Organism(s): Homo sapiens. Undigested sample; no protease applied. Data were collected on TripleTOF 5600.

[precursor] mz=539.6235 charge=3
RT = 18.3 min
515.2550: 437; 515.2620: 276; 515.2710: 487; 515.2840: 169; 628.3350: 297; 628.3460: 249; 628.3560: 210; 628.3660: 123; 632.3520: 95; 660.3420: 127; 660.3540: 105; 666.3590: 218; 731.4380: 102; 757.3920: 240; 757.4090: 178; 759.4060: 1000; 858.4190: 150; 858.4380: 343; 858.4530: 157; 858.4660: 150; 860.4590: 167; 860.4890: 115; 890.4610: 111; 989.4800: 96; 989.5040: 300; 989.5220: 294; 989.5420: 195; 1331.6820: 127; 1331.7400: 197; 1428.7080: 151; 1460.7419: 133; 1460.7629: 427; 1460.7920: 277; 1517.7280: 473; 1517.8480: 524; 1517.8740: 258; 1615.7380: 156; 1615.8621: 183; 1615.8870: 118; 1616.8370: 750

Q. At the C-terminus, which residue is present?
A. A, alanine.

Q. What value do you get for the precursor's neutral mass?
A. The calculation (m/z − 1.00728) × 3 returns 1615.849 Da.

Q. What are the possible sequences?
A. VGEFRAVTELGRPDA
ID confidence: 99%
Competing matches: none found

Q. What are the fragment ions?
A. 515.26 y5+; 628.35 y6+; 757.39 y7+; 858.44 y8+; 1331.68 y12+; 666.36 y12++; 1460.74 y13+; 1517.73 y14+; 660.34 b6+; 759.41 b7+; 860.46 b8+; 989.50 b9+; 632.35 a6+; 1616.84 parent+

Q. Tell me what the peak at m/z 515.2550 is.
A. m/z 515.2550 is assigned as y5+, that is, the last 5 residues (GRPDA), charge 1+.

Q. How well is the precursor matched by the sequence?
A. Error in ppm: +10.4 (calculated m/z 539.6179).